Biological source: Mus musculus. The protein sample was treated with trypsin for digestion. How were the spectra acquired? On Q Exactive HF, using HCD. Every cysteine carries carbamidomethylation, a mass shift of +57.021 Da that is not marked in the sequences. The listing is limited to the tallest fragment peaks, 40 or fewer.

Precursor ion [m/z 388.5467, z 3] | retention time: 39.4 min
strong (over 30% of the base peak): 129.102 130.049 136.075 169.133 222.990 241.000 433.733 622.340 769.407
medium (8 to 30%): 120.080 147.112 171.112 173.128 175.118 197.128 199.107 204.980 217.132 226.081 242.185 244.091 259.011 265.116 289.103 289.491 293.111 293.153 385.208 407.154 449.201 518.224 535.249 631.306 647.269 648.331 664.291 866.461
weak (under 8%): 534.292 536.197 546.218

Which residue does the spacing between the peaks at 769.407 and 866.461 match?
They sit 97.054 apart, and that matches proline (P) (residue mass 97.053).

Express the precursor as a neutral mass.
(m/z − 1.00728) × 3 = 1162.618 Da.

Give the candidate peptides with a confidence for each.
TPVPFGGPHVR - 0.99

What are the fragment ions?
- 120.080: imm F
- 171.112: a2
- 175.118: y1
- 199.107: b2
- 289.491: y8+++
- 385.208: y7++
- 433.733: y8++
- 622.340: y6
- 769.407: y7
- 866.461: y8